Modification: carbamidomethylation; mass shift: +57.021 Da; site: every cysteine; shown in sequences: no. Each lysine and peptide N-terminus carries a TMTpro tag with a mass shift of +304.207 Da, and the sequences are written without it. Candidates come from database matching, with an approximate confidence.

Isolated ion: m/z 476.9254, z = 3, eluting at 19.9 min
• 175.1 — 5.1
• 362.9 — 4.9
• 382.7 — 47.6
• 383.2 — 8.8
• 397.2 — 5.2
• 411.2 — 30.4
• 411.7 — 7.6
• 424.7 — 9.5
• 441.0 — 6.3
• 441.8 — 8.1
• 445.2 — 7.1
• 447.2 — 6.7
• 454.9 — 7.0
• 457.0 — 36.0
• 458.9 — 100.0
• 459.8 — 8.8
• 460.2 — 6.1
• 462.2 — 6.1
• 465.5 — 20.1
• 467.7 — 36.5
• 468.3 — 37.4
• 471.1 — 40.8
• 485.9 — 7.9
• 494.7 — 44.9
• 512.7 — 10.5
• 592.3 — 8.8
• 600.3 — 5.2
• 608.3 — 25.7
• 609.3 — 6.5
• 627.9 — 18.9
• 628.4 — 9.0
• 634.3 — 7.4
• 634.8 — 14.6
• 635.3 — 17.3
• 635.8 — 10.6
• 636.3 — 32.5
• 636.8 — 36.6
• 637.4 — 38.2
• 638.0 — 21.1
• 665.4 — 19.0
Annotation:
175.1,y1
382.7,y7++
383.2,y3
411.2,b5++
445.2,b2-H2O
471.1,prec-H2O+++
592.3,b9++
608.3,y6
609.3,y6 13C
627.9,b10++
665.4,b4
Match: ASSDRPAGHAR
Conf.: near certain, 99%
Mods: only the fixed ones; Molecular formula: C52[13C]7H98N20[15N]2O19; Intensity explained: 28%; Backbone bonds with an ion: 5 of 10; Protein: Zinc-finger domain-containing protein (KY5_4052, A0A291QB94); Species: Streptomyces formicae; Order taken from the database: A1-D4, P6-G8

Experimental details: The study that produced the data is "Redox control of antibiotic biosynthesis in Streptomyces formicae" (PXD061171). Sample from Streptomyces formicae. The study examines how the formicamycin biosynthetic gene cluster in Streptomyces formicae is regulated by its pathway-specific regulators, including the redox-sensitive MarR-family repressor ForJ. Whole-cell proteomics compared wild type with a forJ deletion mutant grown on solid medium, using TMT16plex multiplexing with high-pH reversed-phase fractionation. Conditions of this sample: material: whole-cell biomass; medium: SFM agar; time: 5 days growth. The sample was digested using trypsin. Precursors were fragmented using CID; instrument: Orbitrap Eclipse. Fragments were measured at unit resolution, so match them within 0.5 m/z.